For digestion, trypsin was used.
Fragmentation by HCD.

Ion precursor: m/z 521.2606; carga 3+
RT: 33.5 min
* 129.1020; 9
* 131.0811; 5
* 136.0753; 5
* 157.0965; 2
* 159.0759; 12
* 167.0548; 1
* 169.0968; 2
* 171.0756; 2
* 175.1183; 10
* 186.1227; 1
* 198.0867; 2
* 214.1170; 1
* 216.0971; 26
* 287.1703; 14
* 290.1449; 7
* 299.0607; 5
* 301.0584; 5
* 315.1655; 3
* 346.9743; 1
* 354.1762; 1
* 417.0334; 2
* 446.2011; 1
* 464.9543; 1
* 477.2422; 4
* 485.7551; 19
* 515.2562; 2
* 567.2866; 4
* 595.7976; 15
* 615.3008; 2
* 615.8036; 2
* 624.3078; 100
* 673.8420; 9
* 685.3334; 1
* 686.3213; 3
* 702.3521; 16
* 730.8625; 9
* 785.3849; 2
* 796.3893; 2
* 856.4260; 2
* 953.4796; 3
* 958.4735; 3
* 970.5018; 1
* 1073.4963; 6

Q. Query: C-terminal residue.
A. It is arginine (R).

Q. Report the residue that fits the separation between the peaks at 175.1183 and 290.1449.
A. Delta = 115.0266; match: aspartate (D) (residue mass 115.0269).

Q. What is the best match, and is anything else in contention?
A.
* TGGVGGYPAVGAREDR, probability 99%

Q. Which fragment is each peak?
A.
mz,ion
624.3078,y12^2
216.0971,b3
485.7551,y9^2
702.3521,y14^2
595.7976,y11^2
287.1703,a4
159.0759,b2
175.1183,y1
673.8420,y13^2
129.1020,internal GV-28
730.8625,y15^2
290.1449,y2
136.0753,imm Y
131.0811,a2
477.2422,y9-17^2
567.2866,y10^2
953.4796,y9-17
686.3213,y6-17
315.1655,b4
515.2562,precursor-18^3
198.0867,b3-18
169.0968,internal PA
785.3849,y7-17
856.4260,y8-17
615.8036,y12-18^2 isotope
615.3008,y12-18^2
157.0965,internal GV
354.1762,b5-18
970.5018,y9
214.1170,internal GGV
685.3334,y6-18

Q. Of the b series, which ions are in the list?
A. b2, b3 and b4.